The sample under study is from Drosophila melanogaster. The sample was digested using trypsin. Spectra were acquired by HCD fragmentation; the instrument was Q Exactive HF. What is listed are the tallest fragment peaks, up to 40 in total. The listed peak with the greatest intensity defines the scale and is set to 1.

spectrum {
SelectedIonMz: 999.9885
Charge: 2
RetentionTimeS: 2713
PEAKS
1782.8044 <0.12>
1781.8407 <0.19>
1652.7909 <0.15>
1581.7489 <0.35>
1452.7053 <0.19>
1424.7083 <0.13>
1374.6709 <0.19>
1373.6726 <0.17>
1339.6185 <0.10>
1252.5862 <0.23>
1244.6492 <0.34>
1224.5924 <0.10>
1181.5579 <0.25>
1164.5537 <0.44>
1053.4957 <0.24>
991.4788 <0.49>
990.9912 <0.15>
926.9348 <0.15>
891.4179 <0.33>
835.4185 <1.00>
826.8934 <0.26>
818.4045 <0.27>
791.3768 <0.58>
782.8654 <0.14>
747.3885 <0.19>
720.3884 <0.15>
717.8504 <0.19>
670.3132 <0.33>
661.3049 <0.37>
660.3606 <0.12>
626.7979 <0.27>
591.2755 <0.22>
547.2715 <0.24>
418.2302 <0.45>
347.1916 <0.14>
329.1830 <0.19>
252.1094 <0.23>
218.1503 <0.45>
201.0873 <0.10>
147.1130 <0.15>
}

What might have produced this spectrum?
NHQRALDSMQASLEAEAK (prob. 99%)

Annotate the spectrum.
b7 = 835.4185; b14 2+ = 791.3768; parent-NH3 2+ = 991.4788; y4 = 418.2302; y2 = 218.1503; y11 = 1164.5537; b12-H2O 2+ = 661.3049; b14 = 1581.7489; b16 2+ = 891.4179; b12 2+ = 670.3132; b11 2+ = 626.7979; b15 2+ = 826.8934; b10 = 1181.5579; b9 = 1053.4957; y5 = 547.2715; b2 = 252.1094; b11 = 1252.5862; b10 2+ = 591.2755; y3-H2O = 329.1830; b13 = 1452.7053; b16 = 1781.8407; y7 = 747.3885; y13-H2O = 1374.6709; b13-H2O 2+ = 717.8504; b17 2+ = 926.9348; y1 = 147.1130; parent-H2O 2+ = 990.9912; b15 = 1652.7909; b6 = 720.3884; y3 = 347.1916; b14-NH3 2+ = 782.8654; a13 = 1424.7083; y6 = 660.3606; b12 = 1339.6185; a11 = 1224.5924; int. EA = 201.0873

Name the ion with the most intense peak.
You are looking at b7 at m/z 835.4185, which corresponds to the first 7 residues (NHQRALD), charge 1+.

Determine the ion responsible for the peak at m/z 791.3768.
Ion b14 2+ is the peak at m/z 791.3768: the first 14 residues (NHQRALDSMQASLE), charge 2+.

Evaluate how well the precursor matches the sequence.
The error is +1.8 ppm relative to the theoretical m/z of 999.9867.

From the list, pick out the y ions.
y1, y2, y3, y4, y5, y6, y7 and y11.